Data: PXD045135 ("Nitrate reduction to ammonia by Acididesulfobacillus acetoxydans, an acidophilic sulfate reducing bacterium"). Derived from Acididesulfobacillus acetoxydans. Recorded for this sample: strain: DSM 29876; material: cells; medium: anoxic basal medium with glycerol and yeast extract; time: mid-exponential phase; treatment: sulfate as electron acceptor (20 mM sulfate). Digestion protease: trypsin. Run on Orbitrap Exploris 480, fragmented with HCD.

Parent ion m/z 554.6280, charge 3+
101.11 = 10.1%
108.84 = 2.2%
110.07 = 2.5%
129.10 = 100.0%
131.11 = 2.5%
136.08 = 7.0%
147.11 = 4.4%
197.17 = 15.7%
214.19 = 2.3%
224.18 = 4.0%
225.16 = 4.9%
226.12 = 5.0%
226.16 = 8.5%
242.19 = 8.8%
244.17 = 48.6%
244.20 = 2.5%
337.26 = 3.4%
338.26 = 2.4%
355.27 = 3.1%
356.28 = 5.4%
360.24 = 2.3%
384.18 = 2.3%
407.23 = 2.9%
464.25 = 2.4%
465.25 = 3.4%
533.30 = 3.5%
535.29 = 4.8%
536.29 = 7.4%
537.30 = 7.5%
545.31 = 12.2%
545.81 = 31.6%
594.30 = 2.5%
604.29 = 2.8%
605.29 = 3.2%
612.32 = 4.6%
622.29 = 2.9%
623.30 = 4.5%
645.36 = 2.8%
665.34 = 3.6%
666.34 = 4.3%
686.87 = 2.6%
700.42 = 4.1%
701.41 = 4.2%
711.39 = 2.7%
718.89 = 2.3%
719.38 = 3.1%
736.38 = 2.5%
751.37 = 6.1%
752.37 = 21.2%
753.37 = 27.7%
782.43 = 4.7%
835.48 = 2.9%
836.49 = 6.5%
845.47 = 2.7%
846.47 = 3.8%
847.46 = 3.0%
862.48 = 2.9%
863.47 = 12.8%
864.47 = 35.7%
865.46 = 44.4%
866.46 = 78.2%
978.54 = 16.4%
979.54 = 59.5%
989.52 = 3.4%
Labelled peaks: 101.11 Imm-K, 110.07 Imm-H, 129.10 y1-H2O, 147.11 y1, 226.12 b2, 360.24 y3, 384.18 b7(2+), 533.30 parent-CH4SO(3+), 594.30 b11(2+), 612.32 y5, 645.36 y12(2+), 711.39 y6, 718.89 y13(2+), 782.43 y7, 978.54 y9-H2O, 979.54 y9-NH3
Top candidate: PQM[Oxidation]VGHTIAVHDGRK
Assignment confidence: very strong
Competing matches: n/a
Modified residues: oxidation on M3
Chemical formula: C70H116N24O21S
Intensity explained: 32%
Bonds covered: 9 of 14
From protein: Small ribosomal subunit protein uS19 (rpsS, A0A8S0Y1Z7)
Measured neutral mass: 1660.862 Da
Stretches of unproven order: P1-Q2, V4-T7, G13-R14